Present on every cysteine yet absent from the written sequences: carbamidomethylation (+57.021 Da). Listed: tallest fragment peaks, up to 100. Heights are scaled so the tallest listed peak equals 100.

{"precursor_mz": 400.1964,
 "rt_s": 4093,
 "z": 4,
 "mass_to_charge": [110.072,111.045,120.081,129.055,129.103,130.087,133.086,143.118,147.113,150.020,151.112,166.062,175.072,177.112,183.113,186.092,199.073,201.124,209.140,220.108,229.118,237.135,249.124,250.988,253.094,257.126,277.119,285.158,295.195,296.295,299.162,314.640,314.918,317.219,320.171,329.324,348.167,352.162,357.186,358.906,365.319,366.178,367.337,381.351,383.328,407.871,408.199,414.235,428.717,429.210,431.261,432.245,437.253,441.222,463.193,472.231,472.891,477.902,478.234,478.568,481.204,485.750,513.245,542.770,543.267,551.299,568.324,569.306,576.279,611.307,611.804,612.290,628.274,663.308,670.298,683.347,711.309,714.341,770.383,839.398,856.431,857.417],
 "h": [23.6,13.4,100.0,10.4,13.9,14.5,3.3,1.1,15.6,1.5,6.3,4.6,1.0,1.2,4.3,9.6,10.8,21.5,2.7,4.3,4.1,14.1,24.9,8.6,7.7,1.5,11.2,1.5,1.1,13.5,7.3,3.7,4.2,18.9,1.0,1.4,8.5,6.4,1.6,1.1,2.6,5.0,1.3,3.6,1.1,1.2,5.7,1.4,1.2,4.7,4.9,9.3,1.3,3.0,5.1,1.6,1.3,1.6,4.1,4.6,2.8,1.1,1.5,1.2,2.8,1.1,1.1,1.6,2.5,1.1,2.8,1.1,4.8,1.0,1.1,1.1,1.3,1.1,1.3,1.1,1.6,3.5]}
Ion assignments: y1 +K (147.113), y3 +GL (317.219), y4 +N[Deamidated] (432.245), y5 +H (569.306), y5++ (285.158), y6 +N (683.347), y7 +S (770.383), y8 +S (857.417), y8++ (429.210), y9++ +I (485.750), y10++ +D (543.267), y11++ +H (611.804), y11+++ (408.199), y12+++ +V (441.222), b2 +FE (277.119), b4 +VH (513.245), b4++ (257.126), b5 +D (628.274), b5++ (314.640), y1-H2O (129.103), y1-NH3 (130.087), y4-H2O (414.235), y8-H2O (839.398), a2 (249.124), internal SS (175.072), internal IS-H2O (183.113), internal IS (201.124), internal VH-CO (209.140), internal EV (229.118), internal VH (237.135), internal HD (253.094), internal EVH-H2O (348.167), internal VHD (352.162), internal EVH (366.178), internal EVHD (481.204), imm(H) (110.072), imm(F) (120.081)
Possible identities:
1) FEVHDISSNHN[Deamidated]GLK: high, 95%
Mods: deamidation on N11; Precursor mass error: +2.0 ppm; Explained intensity: 69%; Cleavages seen: 11 of 13; Protein's organism: Homo sapiens; Order not fixed by the main ion series: F1-E2, G12-L13

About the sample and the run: The sample material stems from Homo sapiens. Cleaved with trypsin. Precursor fragmentation: HCD.